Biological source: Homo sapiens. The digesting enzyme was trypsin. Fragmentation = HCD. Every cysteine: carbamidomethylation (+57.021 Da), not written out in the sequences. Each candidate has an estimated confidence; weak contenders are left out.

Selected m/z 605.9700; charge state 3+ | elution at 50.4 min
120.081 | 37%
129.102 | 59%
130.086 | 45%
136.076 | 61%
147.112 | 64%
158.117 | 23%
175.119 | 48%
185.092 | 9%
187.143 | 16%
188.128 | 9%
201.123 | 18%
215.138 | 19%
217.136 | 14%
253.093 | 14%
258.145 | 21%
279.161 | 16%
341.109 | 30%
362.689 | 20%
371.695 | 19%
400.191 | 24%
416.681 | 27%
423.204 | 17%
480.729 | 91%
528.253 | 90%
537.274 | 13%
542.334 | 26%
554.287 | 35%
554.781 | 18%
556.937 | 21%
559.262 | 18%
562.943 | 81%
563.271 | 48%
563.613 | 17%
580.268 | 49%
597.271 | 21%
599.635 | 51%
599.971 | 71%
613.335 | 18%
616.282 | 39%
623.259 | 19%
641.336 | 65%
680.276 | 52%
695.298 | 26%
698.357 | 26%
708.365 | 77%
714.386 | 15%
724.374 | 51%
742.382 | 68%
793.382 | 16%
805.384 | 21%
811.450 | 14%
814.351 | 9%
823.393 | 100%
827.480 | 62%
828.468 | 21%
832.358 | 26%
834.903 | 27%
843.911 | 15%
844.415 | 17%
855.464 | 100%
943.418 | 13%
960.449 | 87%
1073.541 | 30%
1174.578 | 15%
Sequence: RNEQLTLHDERFEK at M+1
Confidence: 0.90
Other contenders: -
Chemical formula: C77H123N25O26
Monoisotopic mass: 1813.9071 Da
Bond coverage: 8 of 13
Species: Homo sapiens
Peak identities:
ion	m/z
b7	855.464
y6	823.393
y7²⁺	480.729
b4	528.253
y7	960.449
y5	708.365
prec-NH3³⁺	599.971
b6	742.382
b5	641.336
y1	147.112
y1-H2O	129.102
prec-H2O³⁺	599.635
b6-H2O	724.374
y1-NH3	130.086
imm. F	120.081
b9²⁺	554.287
y8	1073.541
b13²⁺	834.903
b3	400.191
y2-H2O	258.145
y6-H2O	805.384
b6-H2O²⁺	362.689
b6²⁺	371.695
internal LT	215.138
internal LT-CO	187.143
a6	714.386
y9	1174.578
internal HD	253.093
y7-NH3	943.418
y8²⁺	537.274